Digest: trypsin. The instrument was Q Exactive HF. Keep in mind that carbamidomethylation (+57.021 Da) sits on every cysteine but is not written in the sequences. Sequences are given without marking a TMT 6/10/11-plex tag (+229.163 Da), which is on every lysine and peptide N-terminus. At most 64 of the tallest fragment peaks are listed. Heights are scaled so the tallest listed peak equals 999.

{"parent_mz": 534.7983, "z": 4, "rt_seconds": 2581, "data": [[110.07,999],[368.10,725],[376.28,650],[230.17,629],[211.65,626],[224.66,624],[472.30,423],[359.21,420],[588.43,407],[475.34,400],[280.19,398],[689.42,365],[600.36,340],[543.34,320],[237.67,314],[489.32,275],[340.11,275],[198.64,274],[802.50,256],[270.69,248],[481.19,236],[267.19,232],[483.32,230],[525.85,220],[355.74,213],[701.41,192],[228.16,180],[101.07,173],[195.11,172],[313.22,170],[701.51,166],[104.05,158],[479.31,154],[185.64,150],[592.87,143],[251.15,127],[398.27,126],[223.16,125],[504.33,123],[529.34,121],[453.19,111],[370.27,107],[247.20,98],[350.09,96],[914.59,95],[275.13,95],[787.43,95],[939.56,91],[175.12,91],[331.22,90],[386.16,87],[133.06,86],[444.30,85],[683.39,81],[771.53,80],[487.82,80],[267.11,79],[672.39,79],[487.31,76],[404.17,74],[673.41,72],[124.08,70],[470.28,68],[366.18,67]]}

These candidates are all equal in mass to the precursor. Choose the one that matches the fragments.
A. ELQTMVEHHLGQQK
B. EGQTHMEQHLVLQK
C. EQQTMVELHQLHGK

ELQTMVEHHLGQQK, choice A. Per candidate, the matched b and y ions number 10 for A, 3 for B and 2 for C.

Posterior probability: 0.99
Annotated peaks:
* 101.07 = imm. Q
* 104.05 = imm. M
* 110.07 = imm. H
* 230.17 = cleaved tag
* 331.22 = a(1)
* 359.21 = b(1)
* 366.18 = int VEH
* 376.28 = y(1)
* 386.16 = int EHH-18
* 404.17 = int EHH
* 444.30 = a(2)
* 470.28 = y(6)^2
* 472.30 = b(2)
* 487.31 = y(2)-17
* 504.33 = y(2)
* 600.36 = b(3)
* 672.39 = y(4)-17
* 673.41 = a(4)
* 683.39 = b(4)-18
* 689.42 = y(4)
* 701.41 = b(4)
* 802.50 = y(5)
* 939.56 = y(6)